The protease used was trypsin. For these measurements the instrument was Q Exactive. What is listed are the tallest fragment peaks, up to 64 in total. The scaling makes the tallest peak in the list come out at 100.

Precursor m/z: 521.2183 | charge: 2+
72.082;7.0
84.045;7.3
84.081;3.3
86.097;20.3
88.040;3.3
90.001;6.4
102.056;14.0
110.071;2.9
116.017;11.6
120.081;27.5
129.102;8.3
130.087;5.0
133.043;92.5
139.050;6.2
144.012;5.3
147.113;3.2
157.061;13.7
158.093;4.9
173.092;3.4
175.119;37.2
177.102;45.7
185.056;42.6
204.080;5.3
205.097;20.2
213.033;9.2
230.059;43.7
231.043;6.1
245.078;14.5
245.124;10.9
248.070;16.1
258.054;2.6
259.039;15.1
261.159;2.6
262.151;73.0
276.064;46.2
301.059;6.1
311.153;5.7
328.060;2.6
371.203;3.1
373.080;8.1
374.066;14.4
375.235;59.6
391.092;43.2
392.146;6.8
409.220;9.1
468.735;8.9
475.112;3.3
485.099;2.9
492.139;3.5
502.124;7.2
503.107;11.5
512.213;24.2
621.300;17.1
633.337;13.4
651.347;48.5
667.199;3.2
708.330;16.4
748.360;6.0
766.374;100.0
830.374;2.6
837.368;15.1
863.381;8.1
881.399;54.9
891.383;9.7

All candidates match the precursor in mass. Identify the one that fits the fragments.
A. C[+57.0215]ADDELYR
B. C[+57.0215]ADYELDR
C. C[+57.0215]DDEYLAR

Final answer: C, C[+57.0215]DDEYLAR. Matches (b and y ions) = 2 for A, 2 for B and 6 for C.

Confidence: 95%
Identified fragments:
* 766.374 = y6
* 133.043 = a1
* 881.399 = y7
* 651.347 = y5
* 276.064 = b2
* 391.092 = b3
* 175.119 = y1
* 512.213 = precursor-H2O 2+
* 86.097 = Imm-L/I
* 248.070 = a2
* 245.078 = internal DE
* 102.056 = Imm-E
* 633.337 = y5-H2O
* 373.080 = b3-H2O
* 84.045 = Imm-E-H2O
* 502.124 = b4-H2O
* 748.360 = y6-H2O
* 158.093 = y1-NH3
* 88.040 = Imm-D
* 258.054 = b2-H2O